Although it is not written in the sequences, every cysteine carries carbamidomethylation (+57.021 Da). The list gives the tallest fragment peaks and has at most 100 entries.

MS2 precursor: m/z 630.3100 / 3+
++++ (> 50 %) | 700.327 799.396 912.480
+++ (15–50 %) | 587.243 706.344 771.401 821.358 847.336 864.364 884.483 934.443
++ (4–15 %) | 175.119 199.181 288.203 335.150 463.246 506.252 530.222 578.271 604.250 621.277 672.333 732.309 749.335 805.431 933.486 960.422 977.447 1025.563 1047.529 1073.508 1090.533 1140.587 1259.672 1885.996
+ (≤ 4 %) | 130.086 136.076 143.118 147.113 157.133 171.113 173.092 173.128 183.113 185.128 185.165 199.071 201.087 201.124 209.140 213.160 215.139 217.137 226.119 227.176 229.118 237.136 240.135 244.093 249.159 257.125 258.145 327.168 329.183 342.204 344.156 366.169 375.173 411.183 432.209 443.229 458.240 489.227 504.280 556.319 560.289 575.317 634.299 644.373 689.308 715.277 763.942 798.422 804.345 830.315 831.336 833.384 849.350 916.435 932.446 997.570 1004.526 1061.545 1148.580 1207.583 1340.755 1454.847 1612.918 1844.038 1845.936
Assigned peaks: y1 175.119, y2 335.150, y3 506.252, y4 621.277, y5 749.335, y5^2+ 375.173, y6 864.364, y7 977.447, y7^2+ 489.227, y8 1090.533, y14^3+ 578.271, b4 530.222, b5 587.243, b6 700.327, b7 799.396, b8 912.480, b9 1025.563, b10 1140.587, y4-NH3 604.250, y5-NH3 732.309, y5-H2O^2+ 366.169, y6-NH3 847.336, y7-NH3 960.422, y8-NH3 1073.508, b9-H2O^2+ 504.280, a6 672.333, a7 771.401, a8 884.483, a9 997.570, internal GI-CO 143.118, internal GI 171.113, internal IV-CO 185.165, internal LI-CO 199.181, internal ID-CO 201.124, internal IV 213.160, internal LI 227.176, internal ID 229.118, internal DQ 244.093, internal LID 342.204
Best match: REEDGIVLIDQDK[Carbamyl]CR - 90%
Modifications: carbamylation on K13 | Chemical formula: C76H129N25O29S | Calculated monoisotopic mass: 1887.9109 Da | Cleavages seen: 12 of 14 | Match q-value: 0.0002 | Observed mass: 1887.908 Da

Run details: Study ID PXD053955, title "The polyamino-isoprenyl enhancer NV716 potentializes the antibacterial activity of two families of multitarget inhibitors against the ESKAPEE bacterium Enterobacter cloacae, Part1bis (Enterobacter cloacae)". Origin (species): Enterobacter cloacae. The sample: strain: ATCC 23355; material: cell lysate; extract: streptavidin enrichment of click-labelled proteins. Proteins were cut into peptides with trypsin. Data were collected on Q Exactive Plus. The peak lists were processed by MaxQuant, which moves fragments of known charge to their 1+ m/z.